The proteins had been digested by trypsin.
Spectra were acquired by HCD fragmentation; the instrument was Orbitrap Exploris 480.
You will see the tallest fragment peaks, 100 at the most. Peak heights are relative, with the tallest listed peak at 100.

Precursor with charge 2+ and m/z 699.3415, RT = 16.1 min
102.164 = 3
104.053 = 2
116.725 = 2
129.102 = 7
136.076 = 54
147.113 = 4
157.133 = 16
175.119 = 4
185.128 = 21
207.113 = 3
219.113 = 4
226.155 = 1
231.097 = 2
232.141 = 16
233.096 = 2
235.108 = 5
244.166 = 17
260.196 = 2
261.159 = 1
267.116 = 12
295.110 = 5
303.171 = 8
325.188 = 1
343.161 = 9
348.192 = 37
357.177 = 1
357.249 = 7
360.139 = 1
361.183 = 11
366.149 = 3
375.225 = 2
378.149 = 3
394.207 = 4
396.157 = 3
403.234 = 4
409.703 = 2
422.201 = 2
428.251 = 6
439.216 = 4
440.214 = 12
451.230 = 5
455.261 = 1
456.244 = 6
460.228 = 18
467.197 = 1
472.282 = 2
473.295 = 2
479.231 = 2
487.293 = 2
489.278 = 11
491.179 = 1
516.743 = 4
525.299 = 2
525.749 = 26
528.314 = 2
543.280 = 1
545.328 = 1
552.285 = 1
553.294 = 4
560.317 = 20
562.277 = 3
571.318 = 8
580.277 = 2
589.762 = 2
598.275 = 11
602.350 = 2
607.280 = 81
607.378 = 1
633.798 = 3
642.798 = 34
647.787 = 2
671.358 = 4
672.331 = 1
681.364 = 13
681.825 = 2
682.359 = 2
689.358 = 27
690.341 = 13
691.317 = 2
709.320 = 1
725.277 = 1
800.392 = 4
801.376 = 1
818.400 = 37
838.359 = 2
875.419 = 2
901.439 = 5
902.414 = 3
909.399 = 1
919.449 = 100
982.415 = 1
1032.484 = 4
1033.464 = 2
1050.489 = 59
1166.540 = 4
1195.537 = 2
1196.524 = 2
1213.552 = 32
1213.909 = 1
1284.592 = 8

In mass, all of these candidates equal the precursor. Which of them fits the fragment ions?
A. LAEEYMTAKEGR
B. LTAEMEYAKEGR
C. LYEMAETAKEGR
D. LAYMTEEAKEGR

LAYMTEEAKEGR (D). Matched b and y ion counts: 13 for A, 10 for B, 10 for C and 24 for D.

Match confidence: 99%
Fragment assignments: 104.05 (imm. M), 136.08 (imm. Y), 157.13 (a2), 175.12 (y1), 185.13 (b2), 207.11 (int AY-CO), 231.10 (int TE), 232.14 (y2), 233.10 (int MT), 235.11 (int AY), 267.12 (int YM-CO), 295.11 (int YM), 348.19 (b3), 360.14 (int TEE), 361.18 (y3), 366.15 (int AYM), 378.15 (int YMT-H2O), 396.16 (int YMT), 409.70 (y7++), 460.23 (y8++), 467.20 (int AYMT), 479.23 (b4), 489.28 (y4), 491.18 (int MTEE), 516.74 (y9-H2O++), 525.75 (y9++), 552.29 (a5), 560.32 (y5), 580.28 (b5), 598.28 (y10-H2O++), 607.28 (y10++), 633.80 (y11-H2O++), 642.80 (y11++), 672.33 (y6-NH3), 689.36 (y6), 690.34 (parent-H2O++), 691.32 (b6-H2O), 709.32 (b6), 800.39 (y7-H2O), 801.38 (y7-NH3), 818.40 (y7), 838.36 (b7), 901.44 (y8-H2O), 902.41 (y8-NH3), 909.40 (b8), 919.45 (y8), 1032.48 (y9-H2O), 1033.46 (y9-NH3), 1050.49 (y9), 1166.54 (b10), 1195.54 (y10-H2O), 1196.52 (y10-NH3), 1213.55 (y10), 1284.59 (y11)